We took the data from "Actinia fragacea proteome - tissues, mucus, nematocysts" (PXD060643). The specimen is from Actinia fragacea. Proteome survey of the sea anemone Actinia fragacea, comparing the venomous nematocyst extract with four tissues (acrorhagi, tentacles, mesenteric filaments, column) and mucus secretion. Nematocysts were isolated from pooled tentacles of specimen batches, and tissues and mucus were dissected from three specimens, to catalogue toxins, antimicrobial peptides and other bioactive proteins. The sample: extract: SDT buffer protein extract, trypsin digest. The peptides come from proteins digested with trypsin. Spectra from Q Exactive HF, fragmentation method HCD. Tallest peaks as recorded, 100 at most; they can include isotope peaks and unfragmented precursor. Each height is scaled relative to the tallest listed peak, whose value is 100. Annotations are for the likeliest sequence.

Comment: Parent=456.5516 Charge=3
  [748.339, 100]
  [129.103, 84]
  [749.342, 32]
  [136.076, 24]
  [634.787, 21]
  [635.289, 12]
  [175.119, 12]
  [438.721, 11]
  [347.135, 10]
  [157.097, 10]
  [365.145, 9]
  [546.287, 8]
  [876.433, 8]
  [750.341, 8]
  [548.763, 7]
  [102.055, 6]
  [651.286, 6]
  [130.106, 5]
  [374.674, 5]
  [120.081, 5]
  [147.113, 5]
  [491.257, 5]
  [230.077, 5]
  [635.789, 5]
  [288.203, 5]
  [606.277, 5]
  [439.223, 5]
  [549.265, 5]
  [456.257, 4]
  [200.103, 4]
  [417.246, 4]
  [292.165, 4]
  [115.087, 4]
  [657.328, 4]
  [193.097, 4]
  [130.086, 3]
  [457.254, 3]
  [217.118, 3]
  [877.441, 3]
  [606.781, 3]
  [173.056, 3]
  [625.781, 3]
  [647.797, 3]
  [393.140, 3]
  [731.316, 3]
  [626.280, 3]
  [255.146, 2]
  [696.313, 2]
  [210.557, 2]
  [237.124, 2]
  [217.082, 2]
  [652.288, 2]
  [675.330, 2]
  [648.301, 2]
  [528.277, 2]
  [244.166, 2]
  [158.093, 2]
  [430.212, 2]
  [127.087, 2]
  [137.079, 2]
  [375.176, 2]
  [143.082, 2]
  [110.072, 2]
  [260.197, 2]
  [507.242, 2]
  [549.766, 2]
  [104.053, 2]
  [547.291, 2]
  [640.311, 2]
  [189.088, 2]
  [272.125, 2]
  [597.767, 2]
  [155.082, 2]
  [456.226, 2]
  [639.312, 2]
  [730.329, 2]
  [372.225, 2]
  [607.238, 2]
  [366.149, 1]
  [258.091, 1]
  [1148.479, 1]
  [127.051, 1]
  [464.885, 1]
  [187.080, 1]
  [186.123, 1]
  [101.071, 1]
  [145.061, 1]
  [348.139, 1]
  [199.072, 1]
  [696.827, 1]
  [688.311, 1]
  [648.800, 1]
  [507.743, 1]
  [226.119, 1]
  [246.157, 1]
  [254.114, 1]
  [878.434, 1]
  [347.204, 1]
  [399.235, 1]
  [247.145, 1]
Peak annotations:
175.119 → y1
246.157 → y2
347.204 → y3
491.257 → y5
651.286 → y6
748.339 → y7
374.674 → y7^2+
876.433 → y8
438.721 → y8^2+
548.763 → y10^2+
606.277 → y11^2+
634.787 → y12^2+
157.097 → b2
272.125 → b3
158.093 → y1-NH3
237.124 → y5-H2O^2+
730.329 → y7-H2O
731.316 → y7-NH3
430.212 → y8-NH3^2+
597.767 → y11-NH3^2+
625.781 → y12-H2O^2+
254.114 → b3-H2O
129.103 → a2
127.051 → internal-GS-H2O
145.061 → internal-GS
173.056 → internal-GD
189.088 → internal-ST
230.077 → internal-GDG
258.091 → internal-PC(+57.02)
292.165 → internal-YK
393.140 → internal-GDGY
136.076 → Y immonium
130.106 → a2 isotope
137.079 → Y immonium isotope
375.176 → y7^2+ isotope
439.223 → y8^2+ isotope
549.265 → y10^2+ isotope
549.766 → y10^2+ 2nd isotope
606.781 → y11^2+ isotope
626.280 → y12-H2O^2+ isotope
635.289 → y12^2+ isotope
635.789 → y12^2+ 2nd isotope
652.288 → y6 isotope
749.342 → y7 isotope
750.341 → y7 2nd isotope
877.441 → y8 isotope
Putative peptide: VGDGYKPC(+57.02)GSTAR (near certain, 99%)
Modifications: carbamidomethylation on C8
Elemental formula: C56H90N18O20S
Theoretical neutral mass: 1366.6299 Da
Precursor mass error: +2.2 ppm
Backbone bonds with an ion: 10 of 12
From protein: Uncharacterized protein LOC116288607 (LOC116288607, A0A6P8HF99)
Protein positions: 128-140
Cleavage: one end was not made by the enzyme
Stretches of unproven order: G4-Y5, G9-S10